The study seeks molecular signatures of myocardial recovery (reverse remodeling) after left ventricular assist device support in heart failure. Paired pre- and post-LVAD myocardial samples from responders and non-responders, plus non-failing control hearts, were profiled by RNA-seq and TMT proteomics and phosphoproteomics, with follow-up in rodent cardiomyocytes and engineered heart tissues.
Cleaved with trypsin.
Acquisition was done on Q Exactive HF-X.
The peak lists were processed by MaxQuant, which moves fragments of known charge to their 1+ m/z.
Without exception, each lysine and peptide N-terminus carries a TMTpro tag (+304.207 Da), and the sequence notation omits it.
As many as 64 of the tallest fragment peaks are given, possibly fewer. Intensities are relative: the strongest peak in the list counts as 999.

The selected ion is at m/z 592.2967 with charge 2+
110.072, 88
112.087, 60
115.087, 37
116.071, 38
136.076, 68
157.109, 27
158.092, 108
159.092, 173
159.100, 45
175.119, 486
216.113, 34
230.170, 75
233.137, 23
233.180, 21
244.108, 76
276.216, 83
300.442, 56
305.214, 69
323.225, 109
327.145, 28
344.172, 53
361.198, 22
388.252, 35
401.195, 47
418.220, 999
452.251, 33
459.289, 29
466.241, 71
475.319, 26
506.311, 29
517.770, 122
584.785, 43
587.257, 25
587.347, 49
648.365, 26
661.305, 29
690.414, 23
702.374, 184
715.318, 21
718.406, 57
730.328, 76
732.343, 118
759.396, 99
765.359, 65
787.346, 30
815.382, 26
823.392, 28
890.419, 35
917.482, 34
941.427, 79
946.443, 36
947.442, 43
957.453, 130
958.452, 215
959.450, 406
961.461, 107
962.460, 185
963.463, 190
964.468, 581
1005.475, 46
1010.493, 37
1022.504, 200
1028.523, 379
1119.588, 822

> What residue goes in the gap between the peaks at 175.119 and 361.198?
A residue mass of 186.079, that of tryptophan (W), matches the observed gap of 186.079.

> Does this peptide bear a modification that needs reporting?
Yes, the peptide carries oxidation on M1.

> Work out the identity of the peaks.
{"175.119": "y1", "361.198": "y2", "418.220": "y3", "661.305": "y5", "732.343": "y6", "452.251": "b1", "823.392": "b5", "157.109": "y1-H2O", "158.092": "y1-NH3", "344.172": "y2-NH3", "401.195": "y3-NH3", "715.318": "y6-NH3", "459.289": "b2-CH4SO", "587.347": "b3-CH4SO", "702.374": "b4-CH4SO", "759.396": "b5-CH4SO", "112.087": "imm R-NH3", "159.092": "imm W", "305.214": "whole tag"}

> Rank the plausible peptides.
#1 M(ox)AQDGWR, 98%

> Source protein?
Alpha-N-acetylgalactosaminidase (NAGA, P17050), residues 62 to 68.

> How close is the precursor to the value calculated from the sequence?
The calculated m/z comes out at 592.2961, for an error of +1.0 ppm.

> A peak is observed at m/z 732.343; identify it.
m/z 732.343 is identified as y6, representing the last 6 residues (AQDGWR), charge 1+.

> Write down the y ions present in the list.
y1, y2, y3, y5 and y6.